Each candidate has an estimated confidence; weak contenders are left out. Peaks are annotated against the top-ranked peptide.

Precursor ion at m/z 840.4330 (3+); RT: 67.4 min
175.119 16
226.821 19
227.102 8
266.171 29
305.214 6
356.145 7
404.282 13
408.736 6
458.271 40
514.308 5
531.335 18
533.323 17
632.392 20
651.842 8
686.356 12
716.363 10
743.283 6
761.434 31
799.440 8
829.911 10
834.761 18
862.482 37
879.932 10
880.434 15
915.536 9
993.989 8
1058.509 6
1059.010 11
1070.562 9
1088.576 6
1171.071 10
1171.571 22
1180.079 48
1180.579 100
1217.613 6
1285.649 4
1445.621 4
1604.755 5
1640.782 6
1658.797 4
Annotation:
- y1, 175.12
- y4, 531.34
- y4^2, 266.17
- y7^2, 408.74
- y8, 915.54
- y8^2, 458.27
- y12^2, 651.84
- y13^2, 716.36
- y16^2, 879.93
- y18^2, 993.99
- y19^2, 1058.51
- b1, 404.28
- b2, 533.32
- b3, 632.39
- b4, 761.43
- b5, 862.48
- b7, 1088.58
- b8, 1217.61
- b12, 1604.76
- y4-NH3, 514.31
- y6-NH3, 686.36
- y7-NH3, 799.44
- y12-NH3, 1285.65
- y15-NH3, 1640.78
- b7-H2O, 1070.56
- precursor-NH3^3, 834.76
- int(PE), 227.10
- int(PEE), 356.15
- intact tag, 305.21
- y16^2 13C, 880.43
- y19^2 13C, 1059.01
First choice: (tmtpro)-VEVETPEENTGDVIGDLSRR
Est. probability: 99%
Modified residues: a TMTpro tag on the N-terminus | Error: -2.5 ppm | Matched intensity: 64% | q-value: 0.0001 | Neutral mass: 2518.277 Da | Order taken from the database: P6-E7, N9-D12, I14-D16, L17-R19

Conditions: Proteolysis was carried out with trypsin. For these measurements the instrument was Orbitrap Fusion Lumos.